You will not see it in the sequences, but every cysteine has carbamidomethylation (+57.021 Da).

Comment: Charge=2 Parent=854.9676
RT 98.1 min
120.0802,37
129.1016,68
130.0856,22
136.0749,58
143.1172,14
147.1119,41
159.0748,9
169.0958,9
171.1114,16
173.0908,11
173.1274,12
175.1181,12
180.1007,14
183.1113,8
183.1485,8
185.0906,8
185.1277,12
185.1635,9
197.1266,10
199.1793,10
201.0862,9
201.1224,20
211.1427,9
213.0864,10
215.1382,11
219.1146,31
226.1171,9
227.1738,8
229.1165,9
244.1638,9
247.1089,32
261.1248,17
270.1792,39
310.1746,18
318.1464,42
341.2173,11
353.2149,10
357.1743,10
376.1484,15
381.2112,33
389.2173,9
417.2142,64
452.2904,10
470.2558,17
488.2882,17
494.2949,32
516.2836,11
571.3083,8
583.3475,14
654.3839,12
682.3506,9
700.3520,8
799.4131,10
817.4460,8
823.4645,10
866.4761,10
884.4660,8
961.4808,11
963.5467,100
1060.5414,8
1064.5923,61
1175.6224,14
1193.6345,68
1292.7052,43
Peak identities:
147.1119,y1 +K
310.1746,y2 +Y
381.2112,y3 +A
494.2949,y4 +I
963.5467,y9
1064.5923,y10 +T
1193.6345,y11 +E
1292.7052,y12 +V
270.1792,b3 +VGI
417.2142,b4 +M(ox)
516.2836,b5 +V
130.0856,y1-NH3
1175.6224,y11-H2O
353.2149,b4-CH4SO
129.1016,a2
389.2173,a4
488.2882,a5
143.1172,internal-GI-CO
171.1114,internal-GI
173.0908,internal-TA
185.0906,internal-PS
185.1277,internal-AI
199.1793,internal-II-CO
201.1224,internal-VE-CO
219.1146,internal-M(ox)V-CO
227.1738,internal-II
229.1165,internal-VE
247.1089,internal-M(ox)V
261.1248,internal-IM(ox)
318.1464,internal-GIM(ox)
357.1743,internal-PSTA
376.1484,internal-M(ox)VE
470.2558,internal-PSTAI
136.0749,imm. Y
Putative IDs:
  VGIM(ox)VETPSTAIIAYK, probability 90%
Modified residues: oxidation on M4
Calculated monoisotopic mass: 1707.9117 Da
Mass error: +5.2 ppm
Explained intensity: 75%
Cleavages seen: 9 of 15
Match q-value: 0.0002
Measured neutral mass: 1707.921 Da
Residues the ladder does not order: V1-I3, P8-I12

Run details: The proteins were cleaved with trypsin. Spectra from Q Exactive Plus, fragmentation method HCD.